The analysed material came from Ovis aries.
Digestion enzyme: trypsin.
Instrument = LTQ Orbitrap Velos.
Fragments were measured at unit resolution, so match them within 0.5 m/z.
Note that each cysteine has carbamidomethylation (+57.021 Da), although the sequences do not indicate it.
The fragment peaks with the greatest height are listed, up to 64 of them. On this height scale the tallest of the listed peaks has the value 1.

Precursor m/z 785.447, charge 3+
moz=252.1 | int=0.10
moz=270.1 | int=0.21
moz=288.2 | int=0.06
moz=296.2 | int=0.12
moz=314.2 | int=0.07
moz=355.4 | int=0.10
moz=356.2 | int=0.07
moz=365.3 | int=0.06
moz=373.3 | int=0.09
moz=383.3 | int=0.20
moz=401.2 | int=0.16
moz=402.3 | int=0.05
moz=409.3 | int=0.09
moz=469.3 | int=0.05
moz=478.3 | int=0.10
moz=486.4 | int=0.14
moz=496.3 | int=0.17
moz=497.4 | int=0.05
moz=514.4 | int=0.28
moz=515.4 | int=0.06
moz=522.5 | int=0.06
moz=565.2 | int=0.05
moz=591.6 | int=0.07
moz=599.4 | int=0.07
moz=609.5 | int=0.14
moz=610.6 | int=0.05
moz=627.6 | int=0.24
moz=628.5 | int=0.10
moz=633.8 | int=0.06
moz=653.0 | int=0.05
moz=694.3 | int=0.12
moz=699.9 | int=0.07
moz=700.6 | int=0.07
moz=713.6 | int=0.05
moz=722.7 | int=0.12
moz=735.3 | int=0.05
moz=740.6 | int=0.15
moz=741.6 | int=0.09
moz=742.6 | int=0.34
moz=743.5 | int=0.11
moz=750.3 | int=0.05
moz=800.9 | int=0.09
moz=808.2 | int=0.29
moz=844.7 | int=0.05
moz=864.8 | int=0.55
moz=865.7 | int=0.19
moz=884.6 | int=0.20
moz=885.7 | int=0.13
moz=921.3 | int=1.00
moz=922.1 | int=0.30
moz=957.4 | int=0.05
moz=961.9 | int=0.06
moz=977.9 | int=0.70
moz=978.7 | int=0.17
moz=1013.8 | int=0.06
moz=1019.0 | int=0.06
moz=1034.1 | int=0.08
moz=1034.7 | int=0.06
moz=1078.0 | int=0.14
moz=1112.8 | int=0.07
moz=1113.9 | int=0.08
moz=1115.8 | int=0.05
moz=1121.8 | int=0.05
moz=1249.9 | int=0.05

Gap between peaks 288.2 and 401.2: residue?
It works out to 113.0, which fits leucine or isoleucine (L/I) (residue mass 113.1).

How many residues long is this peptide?
The peptide has 20 residues.

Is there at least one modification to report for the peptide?
No, there is none to report.

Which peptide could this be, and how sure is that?
LSSLIIIMPHHVEPLERLEK (very strong)

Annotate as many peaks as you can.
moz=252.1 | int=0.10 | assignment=?
moz=270.1 | int=0.21 | assignment=b3-H2O
moz=288.2 | int=0.06 | assignment=b3
moz=296.2 | int=0.12 | assignment=?
moz=314.2 | int=0.07 | assignment=?
moz=355.4 | int=0.10 | assignment=?
moz=356.2 | int=0.07 | assignment=?
moz=365.3 | int=0.06 | assignment=?
moz=373.3 | int=0.09 | assignment=a4
moz=383.3 | int=0.20 | assignment=b4-H2O
moz=401.2 | int=0.16 | assignment=b4
moz=402.3 | int=0.05 | assignment=b4 13C
moz=409.3 | int=0.09 | assignment=?
moz=469.3 | int=0.05 | assignment=?
moz=478.3 | int=0.10 | assignment=?
moz=486.4 | int=0.14 | assignment=a5
moz=496.3 | int=0.17 | assignment=b5-H2O
moz=497.4 | int=0.05 | assignment=b5-H2O 13C
moz=514.4 | int=0.28 | assignment=b5
moz=515.4 | int=0.06 | assignment=b5 13C
moz=522.5 | int=0.06 | assignment=?
moz=565.2 | int=0.05 | assignment=?
moz=591.6 | int=0.07 | assignment=?
moz=599.4 | int=0.07 | assignment=?
moz=609.5 | int=0.14 | assignment=b6-H2O
moz=610.6 | int=0.05 | assignment=b6-H2O 13C
moz=627.6 | int=0.24 | assignment=b6
moz=628.5 | int=0.10 | assignment=b6 13C
moz=633.8 | int=0.06 | assignment=?
moz=653.0 | int=0.05 | assignment=?
moz=694.3 | int=0.12 | assignment=?
moz=699.9 | int=0.07 | assignment=?
moz=700.6 | int=0.07 | assignment=?
moz=713.6 | int=0.05 | assignment=?
moz=722.7 | int=0.12 | assignment=?
moz=735.3 | int=0.05 | assignment=?
moz=740.6 | int=0.15 | assignment=b7
moz=741.6 | int=0.09 | assignment=b7 13C
moz=742.6 | int=0.34 | assignment=y12 2+
moz=743.5 | int=0.11 | assignment=?
moz=750.3 | int=0.05 | assignment=?
moz=800.9 | int=0.09 | assignment=?
moz=808.2 | int=0.29 | assignment=y13 2+
moz=844.7 | int=0.05 | assignment=?
moz=864.8 | int=0.55 | assignment=y14 2+
moz=865.7 | int=0.19 | assignment=?
moz=884.6 | int=0.20 | assignment=y7
moz=885.7 | int=0.13 | assignment=y7 13C
moz=921.3 | int=1.00 | assignment=y15 2+
moz=922.1 | int=0.30 | assignment=?
moz=957.4 | int=0.05 | assignment=?
moz=961.9 | int=0.06 | assignment=?
moz=977.9 | int=0.70 | assignment=y16 2+
moz=978.7 | int=0.17 | assignment=?
moz=1013.8 | int=0.06 | assignment=?
moz=1019.0 | int=0.06 | assignment=?
moz=1034.1 | int=0.08 | assignment=y17 2+
moz=1034.7 | int=0.06 | assignment=?
moz=1078.0 | int=0.14 | assignment=y18 2+
moz=1112.8 | int=0.07 | assignment=y9
moz=1113.9 | int=0.08 | assignment=?
moz=1115.8 | int=0.05 | assignment=?
moz=1121.8 | int=0.05 | assignment=?
moz=1249.9 | int=0.05 | assignment=y10

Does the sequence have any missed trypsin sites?
Missed sites: 1, after R17.

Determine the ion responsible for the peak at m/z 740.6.
The identity of the m/z 740.6 peak is b7: the first 7 residues (LSSLIII), charge 1+.

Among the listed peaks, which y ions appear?
y7, y9, y10, y12, y13, y14, y15, y16, y17 and y18.